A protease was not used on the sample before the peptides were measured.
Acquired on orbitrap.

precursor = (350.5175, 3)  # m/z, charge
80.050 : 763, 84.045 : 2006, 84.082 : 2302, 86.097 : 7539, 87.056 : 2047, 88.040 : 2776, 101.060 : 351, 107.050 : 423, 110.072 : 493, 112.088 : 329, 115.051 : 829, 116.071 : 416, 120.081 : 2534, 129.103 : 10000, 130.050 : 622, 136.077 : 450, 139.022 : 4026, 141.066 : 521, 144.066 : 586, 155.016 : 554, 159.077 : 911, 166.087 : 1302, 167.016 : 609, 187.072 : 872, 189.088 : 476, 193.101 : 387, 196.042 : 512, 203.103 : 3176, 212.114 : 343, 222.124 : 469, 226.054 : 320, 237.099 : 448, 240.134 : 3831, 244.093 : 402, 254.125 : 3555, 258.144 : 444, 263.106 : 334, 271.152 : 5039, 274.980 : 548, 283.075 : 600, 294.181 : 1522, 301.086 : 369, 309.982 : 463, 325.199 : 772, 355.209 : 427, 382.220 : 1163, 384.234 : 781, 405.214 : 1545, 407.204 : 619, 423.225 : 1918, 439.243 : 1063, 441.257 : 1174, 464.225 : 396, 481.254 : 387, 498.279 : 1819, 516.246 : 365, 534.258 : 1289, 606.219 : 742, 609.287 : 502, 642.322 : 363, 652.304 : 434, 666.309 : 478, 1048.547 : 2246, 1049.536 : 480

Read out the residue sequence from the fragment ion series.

In neutral form, the 3+ precursor at m/z 350.5175 has a mass of 1048.531 Da.

The y ions, taken from the C-terminus, build up from water plus a proton (19.018):
y1 166.087: +147.069 = F
y2 294.181: +128.094 = K
y3 423.225: +129.044 = E
y(n) 609.287: +186.062 = possibly W, or A + D, or E + G
y(n) 666.309: +57.022 = G
From the last y ion to the intact peptide (MH+): 383.23 = an unread stretch

The b series is read from the N-terminus and starts from a proton (1.007):
b2 271.152: +270.145 = possibly N + R
b3 384.234: +113.082 = L/I
b4 441.257: +57.023 = G
b5 498.279: +57.022 = G

Joining the ladders at b 498.279 and y 423.225: 129.04 = E

Reading, N- to C-terminus: (270.145 Da)LGGEEKF (unresolved stretches are given as masses). Leu and Ile weigh the same, so both are written L.

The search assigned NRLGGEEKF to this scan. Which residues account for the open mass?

NR accounts for the 270.145 gap (calc. 270.144).
The peptide's calculated mass is 1048.530 Da.

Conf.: 99%
Matched peaks: E-18 immonium = 84.045, K-17 immonium = 84.082, L/I immonium = 86.097, a1 = 87.056, R-17 immonium = 112.088, internal-GG = 115.051, F immonium = 120.081, b2^2+ = 136.077, internal-GE-28 = 159.077, y1 = 166.087, internal-GE = 187.072, y3^2+ = 212.114, internal-EK-18 = 240.134, internal-GGE = 244.093, b2-17 = 254.125, internal-EK = 258.144, b2 = 271.152, y2 = 294.181, b3 = 384.234, y3-18 = 405.214, y3 = 423.225, b4 = 441.257, b5-17 = 481.254, b5 = 498.279, y4-18 = 534.258, y5 = 609.287, y6 = 666.309, parent = 1049.536